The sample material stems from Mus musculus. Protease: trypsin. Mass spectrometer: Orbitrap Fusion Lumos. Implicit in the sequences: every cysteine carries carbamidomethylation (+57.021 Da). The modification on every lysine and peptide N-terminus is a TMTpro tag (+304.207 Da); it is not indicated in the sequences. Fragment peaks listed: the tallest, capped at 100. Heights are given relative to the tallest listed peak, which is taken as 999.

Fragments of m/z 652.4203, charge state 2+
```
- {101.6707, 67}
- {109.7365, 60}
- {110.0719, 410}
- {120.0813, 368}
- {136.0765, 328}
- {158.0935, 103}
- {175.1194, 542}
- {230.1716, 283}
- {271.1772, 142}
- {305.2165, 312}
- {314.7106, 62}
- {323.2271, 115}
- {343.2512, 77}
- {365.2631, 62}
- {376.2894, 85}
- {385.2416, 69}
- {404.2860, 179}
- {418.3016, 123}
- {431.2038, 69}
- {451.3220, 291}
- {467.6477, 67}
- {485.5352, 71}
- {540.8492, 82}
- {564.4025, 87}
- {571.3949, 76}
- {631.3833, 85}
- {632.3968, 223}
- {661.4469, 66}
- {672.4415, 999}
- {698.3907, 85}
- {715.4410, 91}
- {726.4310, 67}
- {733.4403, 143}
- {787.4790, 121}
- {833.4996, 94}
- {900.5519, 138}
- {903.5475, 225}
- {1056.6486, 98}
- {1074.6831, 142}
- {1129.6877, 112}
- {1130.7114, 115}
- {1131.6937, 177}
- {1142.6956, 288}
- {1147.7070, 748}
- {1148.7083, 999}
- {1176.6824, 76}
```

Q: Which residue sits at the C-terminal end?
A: R, arginine.

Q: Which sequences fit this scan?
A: VLDTLGLLR (confidence 99%)

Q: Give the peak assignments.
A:
158.0935,y1-NH3
175.1194,y1
271.1772,y2-NH3
305.2165,tag ion
376.2894,a1
404.2860,b1
571.3949,y5
632.3968,b3
672.4415,y6
715.4410,b4-H2O
733.4403,b4
787.4790,y7
900.5519,y8
903.5475,b6

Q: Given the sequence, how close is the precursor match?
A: Compared with the calculated m/z (652.4171), the error amounts to +5.0 ppm.